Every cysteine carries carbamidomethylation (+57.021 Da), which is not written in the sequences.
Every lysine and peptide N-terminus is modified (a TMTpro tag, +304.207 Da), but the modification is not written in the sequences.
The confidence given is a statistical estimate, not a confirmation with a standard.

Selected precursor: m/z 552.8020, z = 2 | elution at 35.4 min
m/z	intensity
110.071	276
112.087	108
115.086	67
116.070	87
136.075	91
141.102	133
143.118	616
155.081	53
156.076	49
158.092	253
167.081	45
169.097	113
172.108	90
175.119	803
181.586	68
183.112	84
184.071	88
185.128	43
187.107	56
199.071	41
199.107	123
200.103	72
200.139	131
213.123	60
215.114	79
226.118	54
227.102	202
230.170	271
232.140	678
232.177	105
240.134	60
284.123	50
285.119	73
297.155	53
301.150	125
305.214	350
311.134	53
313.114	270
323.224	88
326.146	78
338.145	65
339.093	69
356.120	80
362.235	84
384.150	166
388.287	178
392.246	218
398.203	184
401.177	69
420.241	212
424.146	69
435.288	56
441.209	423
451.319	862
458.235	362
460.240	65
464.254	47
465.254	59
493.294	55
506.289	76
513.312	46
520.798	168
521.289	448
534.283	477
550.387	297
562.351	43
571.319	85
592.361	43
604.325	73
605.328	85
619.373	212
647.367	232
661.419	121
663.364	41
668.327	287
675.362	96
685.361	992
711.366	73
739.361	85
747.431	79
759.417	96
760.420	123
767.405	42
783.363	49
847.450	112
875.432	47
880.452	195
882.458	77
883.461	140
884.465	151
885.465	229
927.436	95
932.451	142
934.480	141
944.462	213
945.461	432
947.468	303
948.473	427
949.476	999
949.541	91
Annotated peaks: 175.119 y1, 232.140 y2, 458.235 y4, 571.319 y5, 685.361 y6, 420.241 b1, 534.283 b2, 647.367 b3, 158.092 y1-NH3, 215.114 y2-NH3, 441.209 y4-NH3, 392.246 a1, 506.289 a2, 619.373 a3, 284.123 int PEG, 112.087 imm R-NH3, 305.214 whole tag
Best match: DNIPEGR
How sure: good
Runners-up: none
Modifications: only the fixed ones; Calculated mass: 1103.5896 Da; Error: -0.1 ppm; Bond coverage: 5 of 6; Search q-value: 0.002; Protein: Complement C3 (C3, Q2UVX4); Protein positions: 427-433; Taxon: Bos taurus; Observed mass: 1103.589 Da; Order taken from the database: P4-E5

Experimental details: Biological source: Mus musculus. The sample: material: chondrocytes; extract: total protein (unenriched); fraction: 10. The digest was prepared with trypsin. MS/MS acquired on Orbitrap Fusion Lumos.